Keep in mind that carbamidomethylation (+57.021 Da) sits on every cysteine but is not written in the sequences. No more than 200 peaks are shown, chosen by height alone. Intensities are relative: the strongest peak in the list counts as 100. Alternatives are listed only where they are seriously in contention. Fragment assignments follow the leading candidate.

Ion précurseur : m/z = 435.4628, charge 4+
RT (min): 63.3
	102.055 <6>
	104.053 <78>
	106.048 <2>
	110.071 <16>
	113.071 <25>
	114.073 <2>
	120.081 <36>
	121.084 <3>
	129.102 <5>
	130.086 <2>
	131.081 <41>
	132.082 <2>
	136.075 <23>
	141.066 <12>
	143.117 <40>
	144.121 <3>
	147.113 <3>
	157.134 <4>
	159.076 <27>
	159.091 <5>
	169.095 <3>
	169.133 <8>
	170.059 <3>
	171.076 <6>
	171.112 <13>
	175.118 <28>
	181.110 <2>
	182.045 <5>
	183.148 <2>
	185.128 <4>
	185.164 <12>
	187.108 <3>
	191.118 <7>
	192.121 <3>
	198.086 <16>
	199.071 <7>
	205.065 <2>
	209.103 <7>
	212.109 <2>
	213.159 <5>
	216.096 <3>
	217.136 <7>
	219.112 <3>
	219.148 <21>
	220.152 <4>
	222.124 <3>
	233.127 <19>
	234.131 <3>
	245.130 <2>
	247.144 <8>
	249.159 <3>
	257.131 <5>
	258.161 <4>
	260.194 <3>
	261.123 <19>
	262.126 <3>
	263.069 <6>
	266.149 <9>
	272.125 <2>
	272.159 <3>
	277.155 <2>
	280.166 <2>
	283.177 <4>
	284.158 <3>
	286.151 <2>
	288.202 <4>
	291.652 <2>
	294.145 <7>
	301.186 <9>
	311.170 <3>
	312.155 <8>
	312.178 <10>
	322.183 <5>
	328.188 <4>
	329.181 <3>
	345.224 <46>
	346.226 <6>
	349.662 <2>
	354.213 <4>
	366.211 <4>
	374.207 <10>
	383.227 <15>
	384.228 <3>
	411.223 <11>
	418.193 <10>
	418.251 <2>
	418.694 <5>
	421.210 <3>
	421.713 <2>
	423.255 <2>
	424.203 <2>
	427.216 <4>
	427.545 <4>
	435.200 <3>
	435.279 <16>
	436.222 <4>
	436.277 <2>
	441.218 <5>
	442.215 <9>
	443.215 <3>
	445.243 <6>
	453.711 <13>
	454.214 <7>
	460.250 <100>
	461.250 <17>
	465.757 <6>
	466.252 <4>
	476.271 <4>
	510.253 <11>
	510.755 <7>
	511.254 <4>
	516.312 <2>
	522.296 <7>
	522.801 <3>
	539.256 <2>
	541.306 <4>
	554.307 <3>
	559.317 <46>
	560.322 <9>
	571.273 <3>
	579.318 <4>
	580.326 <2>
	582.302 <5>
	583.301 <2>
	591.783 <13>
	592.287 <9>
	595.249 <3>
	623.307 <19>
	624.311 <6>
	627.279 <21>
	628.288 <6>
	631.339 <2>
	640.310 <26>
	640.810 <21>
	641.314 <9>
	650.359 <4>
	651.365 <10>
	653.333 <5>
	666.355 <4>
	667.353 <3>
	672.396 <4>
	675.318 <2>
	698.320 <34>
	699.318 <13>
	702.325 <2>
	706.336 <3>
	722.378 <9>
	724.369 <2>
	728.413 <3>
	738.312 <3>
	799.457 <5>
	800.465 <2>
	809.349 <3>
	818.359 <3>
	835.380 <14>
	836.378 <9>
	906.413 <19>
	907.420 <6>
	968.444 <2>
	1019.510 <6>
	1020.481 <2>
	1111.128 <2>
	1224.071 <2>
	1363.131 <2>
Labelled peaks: 102.055: imm. E; 104.053: imm. M; 110.071: imm. H; 131.081: a2; 136.075: imm. Y; 141.066: b2-H2O; 159.076: b2; 175.118: y1; 198.086: b3-H2O; 212.109: y3-H2O²⁺; 216.096: b3; 272.159: internal-TGL; 301.186: a4; 311.170: b4-H2O; 312.178: y2; 329.181: b4; 349.662: y6²⁺; 374.207: internal-PYL; 418.193: y7²⁺; 418.694: y7²⁺+i; 421.210: y15⁴⁺; 441.218: y3; 442.215: b5-H2O; 443.215: b5-H2O+i; 445.243: internal-PYLA; 453.711: y8²⁺; 454.214: y8²⁺+i; 510.253: y9²⁺; 510.755: y9²⁺+i; 511.254: y9²⁺+2i; 582.302: internal-PYLAH; 583.301: internal-PYLAH+i; 591.783: y10²⁺; 592.287: y10²⁺+i; 627.279: y5; 640.310: y11²⁺; 640.810: y11²⁺+i; 641.314: y11²⁺+2i; 698.320: y6; 699.318: y6+i; 702.325: b7-H2O; 818.359: y7-NH3; 835.380: y7; 836.378: y7+i; 906.413: y8; 907.420: y8+i
Peptide: GTGLMPYLAHAGEEHR [99%]
Elemental formula: C75H115N23O23S; Monoisotopic mass: 1737.8257 Da; Share of listed intensity explained: 41%; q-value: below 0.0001

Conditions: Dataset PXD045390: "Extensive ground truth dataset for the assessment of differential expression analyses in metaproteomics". Cleavage enzyme: trypsin. Spectra were recorded on Orbitrap Exploris 480 using HCD fragmentation.